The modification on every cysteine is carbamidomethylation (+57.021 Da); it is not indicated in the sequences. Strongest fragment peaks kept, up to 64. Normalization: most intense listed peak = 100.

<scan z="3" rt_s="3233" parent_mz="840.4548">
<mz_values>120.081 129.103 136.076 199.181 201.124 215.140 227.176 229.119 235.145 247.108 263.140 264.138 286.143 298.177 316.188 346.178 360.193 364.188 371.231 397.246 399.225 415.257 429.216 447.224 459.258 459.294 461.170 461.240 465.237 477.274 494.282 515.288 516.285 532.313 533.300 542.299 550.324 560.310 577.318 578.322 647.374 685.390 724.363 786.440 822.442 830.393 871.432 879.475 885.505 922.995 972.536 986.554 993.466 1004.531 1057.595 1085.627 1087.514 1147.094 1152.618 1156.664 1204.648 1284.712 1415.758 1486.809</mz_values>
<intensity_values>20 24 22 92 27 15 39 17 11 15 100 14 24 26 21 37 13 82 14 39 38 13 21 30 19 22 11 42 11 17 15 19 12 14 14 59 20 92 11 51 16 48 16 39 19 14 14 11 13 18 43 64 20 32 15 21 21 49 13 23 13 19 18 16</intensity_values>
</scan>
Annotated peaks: y4 at 459.294 | y6 at 685.390 | y7 at 786.440 | y8 at 885.505 | y9 at 972.536 | y10 at 1085.627 | y11 at 1156.664 | y12 at 1284.712 | y13 at 1415.758 | y14 at 1486.809 | y17(2+) at 879.475 | y18(2+) at 922.995 | y19(2+) at 1004.531 | y22(2+) at 1147.094 | b2 at 227.176 | b4 at 399.225 | y1-H2O at 129.103 | a2 at 199.181 | a4 at 371.231 | int. IGD at 286.143 | int. VTP at 298.177 | int. IYS-H2O at 346.178 | int. IYS at 364.188 | int. IYST at 465.237 | immonium Y at 136.076
ID: IIGDIYSTGLAMQALSVTPEPSKK - 99%
Mods: none; Molecular formula: C112H187N27O36S; Calculated monoisotopic mass: 2518.3353 Da; Precursor error: +2.9 ppm; Matched intensity: 44%; Observed mass: 2518.343 Da

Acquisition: Sample species: Homo sapiens. Fragment ions were generated by HCD.